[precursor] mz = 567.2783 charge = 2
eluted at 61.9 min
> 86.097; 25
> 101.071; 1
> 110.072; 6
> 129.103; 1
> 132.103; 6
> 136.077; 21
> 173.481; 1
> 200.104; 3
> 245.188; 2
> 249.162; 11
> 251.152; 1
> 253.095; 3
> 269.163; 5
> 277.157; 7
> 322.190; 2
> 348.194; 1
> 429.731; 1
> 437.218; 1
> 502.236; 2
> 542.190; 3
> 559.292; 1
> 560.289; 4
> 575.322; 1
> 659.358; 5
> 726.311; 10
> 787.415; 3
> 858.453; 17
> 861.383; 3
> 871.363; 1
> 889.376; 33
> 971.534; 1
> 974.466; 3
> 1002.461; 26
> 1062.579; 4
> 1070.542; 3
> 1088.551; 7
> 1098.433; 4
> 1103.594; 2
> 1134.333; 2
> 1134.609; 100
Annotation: immonium L/I 86.097 | immonium H 110.072 | y1 132.103 | immonium Y 136.077 | y2 245.188 | b3 322.190 | b4 437.218 | b7 726.311 | a8 861.383 | b8-18 871.363 | b8 889.376 | a9 974.466 | b9 1002.461
Peptide: ALHDSSDYLL [99%]
Formula: C50H76N12O18
Theoretical neutral mass: 1132.5401 Da
Precursor error: +1.8 ppm
Intensity explained: 42%
Source protein: Ceramide synthase 2 (CERS2, Q96G23)
Residues: 237-246
Taxon: Homo sapiens
Order not shown by the fragments: A1-H3, S5-D7

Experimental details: Biological source: Homo sapiens. Sample conditions: run type: fraction series; strain: SK-N-MC expressing HLA-A*02:01; material: cells; health: Ewing sarcoma; treatment: untreated; extract: HLA class I peptides (bb7.2 immunoprecipitation); fraction: 2. Prep note: protease digestion skipped. The spectra were recorded on Orbitrap Fusion.